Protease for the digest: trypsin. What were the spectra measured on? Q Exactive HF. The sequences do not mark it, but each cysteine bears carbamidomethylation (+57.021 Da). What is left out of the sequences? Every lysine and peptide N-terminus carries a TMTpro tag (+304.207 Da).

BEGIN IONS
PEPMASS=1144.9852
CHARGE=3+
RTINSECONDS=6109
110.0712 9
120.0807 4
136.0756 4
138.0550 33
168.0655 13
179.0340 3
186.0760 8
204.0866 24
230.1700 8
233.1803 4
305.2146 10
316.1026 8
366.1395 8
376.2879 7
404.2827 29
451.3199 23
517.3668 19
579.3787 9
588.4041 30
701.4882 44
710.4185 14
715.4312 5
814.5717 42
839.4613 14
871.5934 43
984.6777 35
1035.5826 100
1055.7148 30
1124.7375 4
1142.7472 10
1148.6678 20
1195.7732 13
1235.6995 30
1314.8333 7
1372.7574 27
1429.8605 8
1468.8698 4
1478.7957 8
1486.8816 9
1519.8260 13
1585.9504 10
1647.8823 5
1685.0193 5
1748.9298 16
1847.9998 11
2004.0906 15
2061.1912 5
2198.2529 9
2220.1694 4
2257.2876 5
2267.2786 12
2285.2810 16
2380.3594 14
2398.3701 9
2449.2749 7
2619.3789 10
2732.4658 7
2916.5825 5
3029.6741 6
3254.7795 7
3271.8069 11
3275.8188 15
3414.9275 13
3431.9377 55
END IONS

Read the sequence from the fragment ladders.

Precursor m/z 1144.9852 at 3+ works out to 3431.934 Da neutral mass.

The y ladder begins at 19.018 (water plus a proton) and is read from the C-terminus:
y1 451.3199: +432.3021 = K(+304.21)
y2 579.3787: +128.0588 = Q
y3 710.4185: +131.0398 = M
y4 839.4613: +129.0428 = E
y6 1035.5826: +196.1213 = possibly P + V (order not shown)
y7 1148.6678: +113.0852 = L/I
y8 1235.6995: +87.0317 = S
y9 1372.7574: +137.0579 = H
y10 1519.8260: +147.0686 = F
y11 1647.8823: +128.0563 = Q
y12 1748.9298: +101.0475 = T
y13 1847.9998: +99.0700 = V
y? 2004.0906: +156.0908 = possibly R, or G + V (order not shown)
y? 2220.1694: +216.0788 = possibly D + T, or E + S (order not shown)
y? 2449.2749: +229.1055 = possibly Q + T (order not shown)
y? 2619.3789: +170.1040 = possibly A + V, or G + L/I (order not shown)
y? 2732.4658: +113.0869 = L/I
y? 2916.5825: +184.1167 = possibly A + L/I (order not shown)
y? 3029.6741: +113.0916 = L/I
From the final y ion to the full peptide (MH+): 403.27 = V with the terminal +304.21

From a start of one proton (1.007), the b ions read from the N-terminal end:
b1 404.2827: +403.2754 = V with the terminal +304.21
b2 517.3668: +113.0841 = L/I
b3 588.4041: +71.0373 = A
b4 701.4882: +113.0841 = L/I
b5 814.5717: +113.0835 = L/I
b6 871.5934: +57.0217 = G
b7 984.6777: +113.0843 = L/I
b8 1055.7148: +71.0371 = A
b9 1142.7472: +87.0324 = S
b11 1314.8333: +172.0861 = possibly A + T (order not shown)
b12 1429.8605: +115.0272 = D
b13 1486.8816: +57.0211 = G
b14 1585.9504: +99.0688 = V
b15 1685.0193: +99.0689 = V
b? 2061.1912: +376.1719 = a stretch of undetermined residues
b? 2198.2529: +137.0617 = H
b? 2285.2810: +87.0281 = S
b? 2398.3701: +113.0891 = L/I

b 1142.7472 plus y 2220.1694 differs from the neutral mass plus two protons by 71.03 = A
b 1314.8333 plus y 2220.1694 differs from the neutral mass plus two protons by 101.05 = T

These steps get as far as VLALLGLASATDGVVTQFHSL{196.1213}EMQK, leaving the gaps open. I and L are not distinguished.

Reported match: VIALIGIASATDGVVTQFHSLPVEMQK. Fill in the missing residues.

PV accounts for the 196.1213 gap (calc. 196.121).
Calculated mass 3431.935 Da; observed 3431.934 Da.

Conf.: secure
Fragment annotation: 1035.5826 (y6) | 701.4882 (b4) | 871.5934 (b6) | 814.5717 (b5) | 984.6777 (b7) | 1235.6995 (y8) | 1055.7148 (b8) | 588.4041 (b3) | 404.2827 (b1) | 1372.7574 (y9) | 451.3199 (y1) | 1148.6678 (y7) | 517.3668 (b2) | 1748.9298 (y12) | 2285.2810 (b20) | 2004.0906 (y15) | 839.4613 (y4) | 2380.3594 (b21-H2O) | 710.4185 (y3) | 1519.8260 (y10) | 1195.7732 (b10-H2O) | 2267.2786 (b20-H2O) | 1847.9998 (y13) | 2619.3789 (y22) | 1585.9504 (b14) | 1142.7472 (b9) | 305.2146 (whole tag) | 110.0712 (imm. H) | 2198.2529 (b19) | 579.3787 (y2) | 1486.8816 (b13) | 2398.3701 (b21) | 1429.8605 (b12) | 376.2879 (a1) | 2449.2749 (y20) | 2732.4658 (y23) | 1314.8333 (b11) | 3029.6741 (y26) | 2061.1912 (b18) | 1647.8823 (y11) | 2257.2876 (a20) | 1685.0193 (b15) | 2916.5825 (y25) | 1124.7375 (b9-H2O) | 120.0807 (imm. F) | 2220.1694 (y17) | 1468.8698 (b13-H2O)